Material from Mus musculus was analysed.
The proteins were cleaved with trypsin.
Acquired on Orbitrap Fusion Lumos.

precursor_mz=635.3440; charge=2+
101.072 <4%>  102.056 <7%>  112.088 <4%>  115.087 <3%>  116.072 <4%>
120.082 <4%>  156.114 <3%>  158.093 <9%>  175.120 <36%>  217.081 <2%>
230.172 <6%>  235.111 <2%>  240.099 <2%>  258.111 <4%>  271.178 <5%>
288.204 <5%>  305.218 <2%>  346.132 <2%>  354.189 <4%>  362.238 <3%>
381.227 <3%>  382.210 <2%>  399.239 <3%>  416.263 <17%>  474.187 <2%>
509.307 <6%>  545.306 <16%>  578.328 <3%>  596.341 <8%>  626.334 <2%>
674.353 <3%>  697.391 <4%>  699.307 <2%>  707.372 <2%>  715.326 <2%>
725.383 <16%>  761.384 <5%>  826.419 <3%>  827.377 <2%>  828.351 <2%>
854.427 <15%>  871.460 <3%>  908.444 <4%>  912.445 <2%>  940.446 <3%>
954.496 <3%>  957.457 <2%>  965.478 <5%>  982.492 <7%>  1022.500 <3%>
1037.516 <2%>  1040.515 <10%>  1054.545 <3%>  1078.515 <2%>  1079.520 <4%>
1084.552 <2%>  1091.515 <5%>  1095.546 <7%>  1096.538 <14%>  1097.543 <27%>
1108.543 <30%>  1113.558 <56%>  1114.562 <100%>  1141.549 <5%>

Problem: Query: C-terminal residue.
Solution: Arginine, R.

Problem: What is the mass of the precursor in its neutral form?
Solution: The m/z less the proton mass (1.00728), all multiplied by 2, is 1268.673 Da.

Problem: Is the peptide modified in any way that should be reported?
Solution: Yes; a TMTpro tag on the N-terminus.

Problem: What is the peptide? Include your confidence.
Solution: {"[TMTpro]-GFSEEQLR": 0.99}

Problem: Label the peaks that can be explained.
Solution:
m/z 175.12: y1
m/z 288.20: y2
m/z 416.26: y3
m/z 545.31: y4
m/z 674.35: y5
m/z 761.38: y6
m/z 908.44: y7
m/z 362.24: b1
m/z 509.31: b2
m/z 596.34: b3
m/z 725.38: b4
m/z 854.43: b5
m/z 982.49: b6
m/z 158.09: y1-NH3
m/z 271.18: y2-NH3
m/z 399.24: y3-NH3
m/z 578.33: b3-H2O
m/z 707.37: b4-H2O
m/z 697.39: a4
m/z 954.50: a6
m/z 626.33: prec-H2O++
m/z 474.19: internal SEEQ
m/z 101.07: imm. Q
m/z 102.06: imm. E
m/z 112.09: imm. R-NH3
m/z 120.08: imm. F
m/z 305.22: cleaved tag